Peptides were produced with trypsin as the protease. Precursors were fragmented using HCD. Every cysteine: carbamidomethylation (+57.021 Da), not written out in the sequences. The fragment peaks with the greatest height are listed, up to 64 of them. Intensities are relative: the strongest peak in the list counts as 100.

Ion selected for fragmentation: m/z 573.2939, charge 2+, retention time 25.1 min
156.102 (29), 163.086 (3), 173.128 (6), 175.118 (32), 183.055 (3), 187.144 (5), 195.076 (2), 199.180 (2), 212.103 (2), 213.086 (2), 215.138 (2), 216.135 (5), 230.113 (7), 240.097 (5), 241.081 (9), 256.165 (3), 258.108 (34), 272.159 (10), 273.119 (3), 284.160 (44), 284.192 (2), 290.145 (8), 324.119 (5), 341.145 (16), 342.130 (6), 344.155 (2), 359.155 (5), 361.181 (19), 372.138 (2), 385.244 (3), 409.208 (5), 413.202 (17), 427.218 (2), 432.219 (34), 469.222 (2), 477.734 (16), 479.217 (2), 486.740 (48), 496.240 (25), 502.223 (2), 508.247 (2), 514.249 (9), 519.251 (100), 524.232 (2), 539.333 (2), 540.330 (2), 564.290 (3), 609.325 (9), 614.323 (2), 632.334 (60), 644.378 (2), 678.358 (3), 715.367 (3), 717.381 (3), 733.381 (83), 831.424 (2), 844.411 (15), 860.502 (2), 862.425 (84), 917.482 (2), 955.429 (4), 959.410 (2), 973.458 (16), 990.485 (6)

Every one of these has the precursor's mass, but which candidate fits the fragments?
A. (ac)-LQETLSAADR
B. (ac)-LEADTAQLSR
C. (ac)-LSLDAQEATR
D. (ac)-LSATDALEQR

Answer A: (ac)-LQETLSAADR.

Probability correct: 99%
Annotated peaks: 156.102 b1 | 175.118 y1 | 187.144 internal-TL-CO | 212.103 internal-SAA-H2O | 215.138 internal-TL | 230.113 internal-SAA | 240.097 internal-QE-H2O | 256.165 a2 | 258.108 internal-QE | 272.159 internal-LSA | 273.119 y2-NH3 | 284.160 b2 | 290.145 y2 | 341.145 internal-QET-H2O | 344.155 y3-NH3 | 359.155 internal-QET | 361.181 y3 | 413.202 b3 | 432.219 y4 | 486.740 y9-H2O^2 | 496.240 b4-H2O | 502.223 y5-NH3 | 514.249 b4 | 519.251 y5 | 564.290 parent-H2O^2 | 609.325 b5-H2O | 614.323 y6-H2O | 632.334 y6 | 715.367 y7-H2O | 733.381 y7 | 844.411 y8-H2O | 862.425 y8 | 973.458 y9-NH3 | 990.485 y9